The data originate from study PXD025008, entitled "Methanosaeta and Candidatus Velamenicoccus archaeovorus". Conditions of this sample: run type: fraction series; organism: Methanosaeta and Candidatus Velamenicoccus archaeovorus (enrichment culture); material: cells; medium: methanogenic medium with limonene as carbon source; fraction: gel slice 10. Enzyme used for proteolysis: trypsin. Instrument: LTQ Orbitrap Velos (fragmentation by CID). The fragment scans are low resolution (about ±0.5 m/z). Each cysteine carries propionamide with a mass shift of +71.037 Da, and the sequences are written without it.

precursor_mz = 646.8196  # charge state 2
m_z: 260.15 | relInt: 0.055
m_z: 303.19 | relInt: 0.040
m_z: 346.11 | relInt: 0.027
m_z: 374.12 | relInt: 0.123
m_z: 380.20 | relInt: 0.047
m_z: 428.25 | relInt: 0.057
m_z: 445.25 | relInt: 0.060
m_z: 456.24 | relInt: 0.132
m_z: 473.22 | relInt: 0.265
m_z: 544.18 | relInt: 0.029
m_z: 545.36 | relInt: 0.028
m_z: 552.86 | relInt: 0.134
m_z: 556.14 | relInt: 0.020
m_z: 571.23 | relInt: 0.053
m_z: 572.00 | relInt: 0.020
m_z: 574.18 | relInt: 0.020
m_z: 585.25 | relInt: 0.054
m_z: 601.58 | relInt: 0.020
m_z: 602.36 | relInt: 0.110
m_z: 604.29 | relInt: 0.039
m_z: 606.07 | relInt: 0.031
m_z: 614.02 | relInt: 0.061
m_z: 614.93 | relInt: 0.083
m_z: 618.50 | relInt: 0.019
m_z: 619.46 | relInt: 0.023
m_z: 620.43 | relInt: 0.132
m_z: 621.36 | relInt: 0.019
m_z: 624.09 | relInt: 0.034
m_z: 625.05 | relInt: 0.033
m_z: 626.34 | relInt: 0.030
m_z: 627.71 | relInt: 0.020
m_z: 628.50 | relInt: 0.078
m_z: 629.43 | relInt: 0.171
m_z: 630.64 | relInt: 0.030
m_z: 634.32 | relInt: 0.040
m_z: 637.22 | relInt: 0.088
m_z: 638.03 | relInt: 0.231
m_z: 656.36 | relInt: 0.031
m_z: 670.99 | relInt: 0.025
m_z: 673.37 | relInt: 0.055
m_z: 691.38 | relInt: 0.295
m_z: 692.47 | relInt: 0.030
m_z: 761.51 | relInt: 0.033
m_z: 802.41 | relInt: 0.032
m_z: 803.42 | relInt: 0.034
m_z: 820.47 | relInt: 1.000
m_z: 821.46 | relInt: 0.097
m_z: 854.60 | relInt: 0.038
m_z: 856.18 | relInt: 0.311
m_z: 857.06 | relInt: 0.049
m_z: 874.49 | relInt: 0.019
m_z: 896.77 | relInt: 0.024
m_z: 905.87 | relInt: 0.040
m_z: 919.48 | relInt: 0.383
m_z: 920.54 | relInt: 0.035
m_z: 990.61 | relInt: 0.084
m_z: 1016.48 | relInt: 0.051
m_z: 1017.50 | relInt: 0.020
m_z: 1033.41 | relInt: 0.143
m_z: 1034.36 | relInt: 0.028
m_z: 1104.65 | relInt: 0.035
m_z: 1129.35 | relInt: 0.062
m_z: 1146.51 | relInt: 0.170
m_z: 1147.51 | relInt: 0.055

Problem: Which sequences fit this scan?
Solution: {"GMNAVEAM[Oxidation]NVLK": "near certain"}

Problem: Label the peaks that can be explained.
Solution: {"y7": 820.47, "y8": 919.48, "y6": 691.38, "b5 or y4": 473.22, "precursor-H2O²⁺": 638.03, "b11": 1146.51, "b10": 1033.41, "y10²⁺": 552.86, "b5-NH3 or y4-NH3": 456.24, "y5": 620.43, "b4": 374.12, "b6 or y5-H2O": 602.36, "y7 iso1": 821.46, "y9": 990.61, "a5": 445.25, "b11 iso1": 1147.51, "y2": 260.15, "b6-NH3": 585.25, "b10-NH3": 1016.48, "b3": 303.19, "y8 iso1": 920.54, "y10": 1104.65, "b7-NH3": 656.36, "y6 iso1": 692.47, "b10 iso1": 1034.36, "a4": 346.11, "b10-NH3 iso1": 1017.50, "y5 iso1": 621.36}

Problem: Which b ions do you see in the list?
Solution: b3, b4, b10 and b11.